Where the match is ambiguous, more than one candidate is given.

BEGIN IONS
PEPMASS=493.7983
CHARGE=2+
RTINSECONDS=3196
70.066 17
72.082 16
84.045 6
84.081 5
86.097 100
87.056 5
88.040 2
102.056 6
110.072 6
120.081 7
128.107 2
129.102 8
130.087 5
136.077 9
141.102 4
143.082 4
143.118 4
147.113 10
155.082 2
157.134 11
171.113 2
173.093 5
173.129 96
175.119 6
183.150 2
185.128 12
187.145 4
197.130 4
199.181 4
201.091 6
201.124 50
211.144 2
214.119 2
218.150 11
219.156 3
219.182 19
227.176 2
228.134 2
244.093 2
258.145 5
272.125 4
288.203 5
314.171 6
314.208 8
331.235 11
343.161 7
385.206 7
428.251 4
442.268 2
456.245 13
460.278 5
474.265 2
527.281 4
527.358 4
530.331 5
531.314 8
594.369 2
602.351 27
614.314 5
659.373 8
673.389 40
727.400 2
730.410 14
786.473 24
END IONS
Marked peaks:
- 175.119: y1
- 602.351: y4
- 673.389: y5
- 786.473: y6
- 201.124: b2
- 314.208: b3
- 173.129: a2
- 157.134: internal IA-28
- 185.128: internal IA
- 199.181: internal LI-28
- 227.176: internal LI
- 86.097: Imm-L/I
- 88.040: Imm-D
Likeliest peptide: SLIARDRR, probability 50%
Measured neutral mass: 985.582 Da

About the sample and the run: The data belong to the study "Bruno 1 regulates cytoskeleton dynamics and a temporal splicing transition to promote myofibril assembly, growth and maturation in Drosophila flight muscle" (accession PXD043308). organism=Drosophila melanogaster. Sample conditions: material: flight muscle. The peptides come from proteins digested with trypsin. Run on Q Exactive HF, fragmented with HCD.